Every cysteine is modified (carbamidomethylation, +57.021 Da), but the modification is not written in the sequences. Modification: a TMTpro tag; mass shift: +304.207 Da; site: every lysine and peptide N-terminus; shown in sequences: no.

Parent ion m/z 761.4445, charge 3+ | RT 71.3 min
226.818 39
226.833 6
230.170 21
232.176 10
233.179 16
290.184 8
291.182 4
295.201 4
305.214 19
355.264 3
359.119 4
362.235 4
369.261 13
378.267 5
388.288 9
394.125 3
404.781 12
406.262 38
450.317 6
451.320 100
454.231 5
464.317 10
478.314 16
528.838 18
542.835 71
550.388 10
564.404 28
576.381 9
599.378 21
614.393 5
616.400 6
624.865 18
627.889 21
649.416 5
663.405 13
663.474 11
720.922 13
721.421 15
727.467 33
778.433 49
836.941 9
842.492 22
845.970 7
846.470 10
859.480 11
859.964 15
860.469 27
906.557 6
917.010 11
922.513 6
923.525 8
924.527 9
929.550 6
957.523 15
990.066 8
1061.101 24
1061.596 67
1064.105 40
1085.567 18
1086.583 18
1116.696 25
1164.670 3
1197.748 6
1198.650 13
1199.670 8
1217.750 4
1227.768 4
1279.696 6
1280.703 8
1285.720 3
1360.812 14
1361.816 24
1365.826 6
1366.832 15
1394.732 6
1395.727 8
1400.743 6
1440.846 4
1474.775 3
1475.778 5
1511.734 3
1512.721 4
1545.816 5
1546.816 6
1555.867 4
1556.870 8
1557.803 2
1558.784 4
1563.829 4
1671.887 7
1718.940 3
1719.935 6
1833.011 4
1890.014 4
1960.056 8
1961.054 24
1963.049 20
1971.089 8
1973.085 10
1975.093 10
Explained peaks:
| m/z | ion |
|---|---|
| 305.21 | tag ion |
| 359.12 | int GADD |
| 369.26 | b1 2+ |
| 394.13 | int DDY |
| 404.78 | b2 2+ |
| 451.32 | y1 |
| 478.31 | b3 2+ |
| 542.84 | b4 2+ |
| 564.40 | y2 |
| 599.38 | b5 2+ |
| 627.89 | b6 2+ |
| 663.41 | b7 2+ |
| 720.92 | b8 2+ |
| 721.42 | b8 2+ isotope |
| 727.47 | y3 |
| 778.43 | b9 2+ |
| 842.49 | y4 |
| 859.96 | b10 2+ |
| 860.47 | b10 2+ isotope |
| 957.52 | y5 |
| 1197.75 | b5 |
| 1474.78 | y10 |
| 1475.78 | y10 isotope |
| 1545.82 | y11 |
| 1546.82 | y11 isotope |
| 1555.87 | b9 |
| 1556.87 | b9 isotope |
Match: KAFEIGADDYIK - 99%
Modifications: only the fixed ones; Calculated mass: 2281.3140 Da; Taxon: Bdellovibrio bacteriovorus; Residues the ladder does not order: none

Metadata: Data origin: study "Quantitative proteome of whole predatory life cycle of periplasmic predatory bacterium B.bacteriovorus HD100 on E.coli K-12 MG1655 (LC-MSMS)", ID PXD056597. Taxon: Bdellovibrio bacteriovorus HD100. Digest: trypsin. Instrument used: Orbitrap Fusion Lumos.